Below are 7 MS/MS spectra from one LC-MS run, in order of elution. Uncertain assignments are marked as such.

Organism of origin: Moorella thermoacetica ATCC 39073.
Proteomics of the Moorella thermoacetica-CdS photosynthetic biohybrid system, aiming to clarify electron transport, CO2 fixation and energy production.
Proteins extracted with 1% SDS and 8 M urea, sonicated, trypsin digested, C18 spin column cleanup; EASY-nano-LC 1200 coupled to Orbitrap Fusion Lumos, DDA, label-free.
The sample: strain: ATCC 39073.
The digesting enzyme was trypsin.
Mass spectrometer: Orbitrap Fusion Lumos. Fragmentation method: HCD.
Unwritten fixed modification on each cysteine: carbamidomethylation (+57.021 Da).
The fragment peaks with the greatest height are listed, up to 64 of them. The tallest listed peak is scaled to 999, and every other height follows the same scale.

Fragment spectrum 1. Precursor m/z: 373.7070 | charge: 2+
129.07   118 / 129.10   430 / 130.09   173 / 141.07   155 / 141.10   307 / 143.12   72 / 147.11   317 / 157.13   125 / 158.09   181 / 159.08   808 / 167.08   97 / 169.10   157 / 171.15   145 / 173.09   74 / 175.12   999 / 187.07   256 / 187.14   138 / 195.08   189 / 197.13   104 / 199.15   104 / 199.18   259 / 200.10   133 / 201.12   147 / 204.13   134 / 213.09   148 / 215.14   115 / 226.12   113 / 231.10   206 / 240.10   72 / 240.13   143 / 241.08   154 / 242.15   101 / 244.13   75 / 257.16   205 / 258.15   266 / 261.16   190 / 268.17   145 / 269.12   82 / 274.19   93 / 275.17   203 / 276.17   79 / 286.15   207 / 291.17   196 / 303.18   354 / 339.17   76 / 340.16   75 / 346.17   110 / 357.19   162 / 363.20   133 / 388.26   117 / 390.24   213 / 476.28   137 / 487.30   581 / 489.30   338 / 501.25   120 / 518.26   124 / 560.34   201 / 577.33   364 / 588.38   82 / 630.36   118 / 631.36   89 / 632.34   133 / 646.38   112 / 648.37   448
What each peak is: [(129.10, "y1-H2O"), (130.09, "y1-NH3"), (147.11, "y1"), (159.08, "a2"), (187.07, "b2"), (226.12, "int. AAT-H2O"), (240.10, "b3-H2O"), (244.13, "int. AAT"), (257.16, "y2-H2O"), (258.15, "y2-NH3"), (275.17, "y2"), (388.26, "y3"), (489.30, "y4"), (560.34, "y5")]
Peptide call: DAATLQK
ID confidence: high

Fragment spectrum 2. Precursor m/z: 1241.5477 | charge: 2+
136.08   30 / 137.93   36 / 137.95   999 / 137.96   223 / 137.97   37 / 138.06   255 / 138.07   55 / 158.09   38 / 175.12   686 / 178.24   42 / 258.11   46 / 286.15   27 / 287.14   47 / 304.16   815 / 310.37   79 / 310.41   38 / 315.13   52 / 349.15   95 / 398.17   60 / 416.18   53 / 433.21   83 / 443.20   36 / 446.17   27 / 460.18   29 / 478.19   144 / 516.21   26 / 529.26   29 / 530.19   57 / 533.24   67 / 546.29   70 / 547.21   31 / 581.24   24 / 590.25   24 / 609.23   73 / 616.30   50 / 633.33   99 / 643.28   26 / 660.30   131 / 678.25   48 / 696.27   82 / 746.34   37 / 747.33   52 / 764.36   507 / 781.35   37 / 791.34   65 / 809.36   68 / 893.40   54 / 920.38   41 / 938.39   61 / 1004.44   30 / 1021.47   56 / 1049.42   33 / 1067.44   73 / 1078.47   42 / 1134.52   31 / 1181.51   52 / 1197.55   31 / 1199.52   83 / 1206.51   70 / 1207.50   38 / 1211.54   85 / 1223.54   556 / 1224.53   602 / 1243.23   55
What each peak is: none made
Peptide call: not identified

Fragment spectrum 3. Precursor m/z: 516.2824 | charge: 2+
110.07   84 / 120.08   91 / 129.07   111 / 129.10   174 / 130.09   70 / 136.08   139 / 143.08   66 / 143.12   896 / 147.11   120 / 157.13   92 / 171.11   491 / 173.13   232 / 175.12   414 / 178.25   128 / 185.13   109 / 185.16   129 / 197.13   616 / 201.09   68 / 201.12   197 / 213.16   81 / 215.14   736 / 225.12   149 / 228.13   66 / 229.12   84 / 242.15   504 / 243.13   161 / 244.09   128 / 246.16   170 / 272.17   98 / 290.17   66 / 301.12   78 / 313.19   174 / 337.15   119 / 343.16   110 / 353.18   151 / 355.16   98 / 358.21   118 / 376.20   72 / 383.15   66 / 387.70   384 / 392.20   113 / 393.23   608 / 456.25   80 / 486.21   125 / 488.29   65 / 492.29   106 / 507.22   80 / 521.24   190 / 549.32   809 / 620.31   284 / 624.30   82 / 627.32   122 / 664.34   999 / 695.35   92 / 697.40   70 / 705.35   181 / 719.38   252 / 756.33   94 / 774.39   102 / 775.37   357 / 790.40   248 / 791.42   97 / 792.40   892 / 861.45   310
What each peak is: none made
Peptide call: unidentified

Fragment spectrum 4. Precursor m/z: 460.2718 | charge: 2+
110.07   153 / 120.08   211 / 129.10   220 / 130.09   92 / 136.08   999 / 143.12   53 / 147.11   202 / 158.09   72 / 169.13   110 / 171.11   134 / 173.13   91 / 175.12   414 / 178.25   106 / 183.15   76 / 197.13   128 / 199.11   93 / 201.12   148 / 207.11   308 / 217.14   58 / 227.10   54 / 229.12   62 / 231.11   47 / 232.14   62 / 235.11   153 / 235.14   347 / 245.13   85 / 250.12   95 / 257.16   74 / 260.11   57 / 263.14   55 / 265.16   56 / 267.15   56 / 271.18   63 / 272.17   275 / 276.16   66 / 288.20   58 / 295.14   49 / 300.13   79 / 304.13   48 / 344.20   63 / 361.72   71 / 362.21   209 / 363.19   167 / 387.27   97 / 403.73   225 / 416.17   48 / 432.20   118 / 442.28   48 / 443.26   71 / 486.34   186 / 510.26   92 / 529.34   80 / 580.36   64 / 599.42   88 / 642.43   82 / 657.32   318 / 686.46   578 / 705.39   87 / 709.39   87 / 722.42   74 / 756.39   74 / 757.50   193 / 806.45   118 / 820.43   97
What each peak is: [(136.08, "imm. Y"), (158.09, "y1-NH3"), (175.12, "y1"), (250.12, "a2"), (260.11, "b2-H2O"), (271.18, "y2-NH3"), (288.20, "y2"), (529.34, "y4"), (642.43, "y5")]
Peptide call: YNILQLR
ID confidence: low
Likely interfering peptide: YASLVVLR (2+), giving b2 235.11, y3 387.27, y4 486.34, y5 599.42, y6 686.46

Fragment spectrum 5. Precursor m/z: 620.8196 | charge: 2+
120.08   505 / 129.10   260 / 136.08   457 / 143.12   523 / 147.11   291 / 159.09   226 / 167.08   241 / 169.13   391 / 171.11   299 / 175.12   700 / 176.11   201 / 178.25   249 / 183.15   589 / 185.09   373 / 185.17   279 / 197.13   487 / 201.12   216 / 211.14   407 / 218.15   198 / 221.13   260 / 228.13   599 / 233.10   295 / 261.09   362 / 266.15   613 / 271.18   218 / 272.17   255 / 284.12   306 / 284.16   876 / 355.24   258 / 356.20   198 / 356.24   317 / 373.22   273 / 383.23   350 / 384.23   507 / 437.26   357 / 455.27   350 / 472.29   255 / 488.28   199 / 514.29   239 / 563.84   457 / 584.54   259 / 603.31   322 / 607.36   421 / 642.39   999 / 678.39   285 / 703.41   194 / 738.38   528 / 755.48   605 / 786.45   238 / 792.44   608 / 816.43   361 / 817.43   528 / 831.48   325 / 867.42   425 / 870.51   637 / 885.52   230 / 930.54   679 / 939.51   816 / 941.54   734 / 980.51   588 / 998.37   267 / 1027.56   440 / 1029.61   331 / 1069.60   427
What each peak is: [(120.08, "imm. F"), (136.08, "imm. Y"), (175.12, "y1"), (284.12, "b3-H2O"), (607.36, "y5"), (678.39, "y6"), (792.44, "y7"), (939.51, "y8")]
Peptide call: DSVFNAAVVYR
ID confidence: high
Likely interfering peptide: GLGAADLGLVTPR (2+), giving b2 171.11, b3 228.13, y2 272.17, y3 373.22, y4 472.29, y6 642.39, y7 755.48, y9 941.54, y11 1069.60

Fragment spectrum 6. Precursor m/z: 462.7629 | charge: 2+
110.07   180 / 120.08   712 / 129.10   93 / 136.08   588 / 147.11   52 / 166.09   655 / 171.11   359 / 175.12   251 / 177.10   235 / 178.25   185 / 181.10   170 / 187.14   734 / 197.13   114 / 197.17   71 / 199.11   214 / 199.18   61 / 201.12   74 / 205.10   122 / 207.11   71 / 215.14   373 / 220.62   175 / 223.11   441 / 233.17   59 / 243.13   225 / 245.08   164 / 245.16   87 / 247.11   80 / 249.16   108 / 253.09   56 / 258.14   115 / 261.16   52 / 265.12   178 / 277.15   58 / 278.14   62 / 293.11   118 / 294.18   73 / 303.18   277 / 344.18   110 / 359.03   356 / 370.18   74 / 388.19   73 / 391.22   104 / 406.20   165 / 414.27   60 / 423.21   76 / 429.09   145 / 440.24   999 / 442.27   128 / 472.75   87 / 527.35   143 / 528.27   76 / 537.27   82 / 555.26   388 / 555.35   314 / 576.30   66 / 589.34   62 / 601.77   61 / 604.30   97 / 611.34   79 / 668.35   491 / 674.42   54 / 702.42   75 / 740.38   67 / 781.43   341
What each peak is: none made
Peptide call: no reliable match

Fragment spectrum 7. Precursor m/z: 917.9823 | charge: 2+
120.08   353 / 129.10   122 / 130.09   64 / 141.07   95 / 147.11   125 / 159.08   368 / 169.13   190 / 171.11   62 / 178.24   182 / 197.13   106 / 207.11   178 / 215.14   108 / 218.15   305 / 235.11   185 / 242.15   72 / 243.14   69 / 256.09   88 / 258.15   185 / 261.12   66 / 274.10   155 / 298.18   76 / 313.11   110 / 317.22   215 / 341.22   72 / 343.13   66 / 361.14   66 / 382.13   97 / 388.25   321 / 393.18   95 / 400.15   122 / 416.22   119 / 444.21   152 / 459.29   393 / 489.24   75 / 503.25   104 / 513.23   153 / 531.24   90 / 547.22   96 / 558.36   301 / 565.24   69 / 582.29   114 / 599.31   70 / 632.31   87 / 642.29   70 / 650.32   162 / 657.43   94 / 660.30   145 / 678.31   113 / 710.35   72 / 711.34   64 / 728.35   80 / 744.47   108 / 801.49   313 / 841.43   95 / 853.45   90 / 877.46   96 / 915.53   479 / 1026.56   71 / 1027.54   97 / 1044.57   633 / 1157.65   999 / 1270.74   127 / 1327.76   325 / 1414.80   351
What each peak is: none made
Peptide call: none found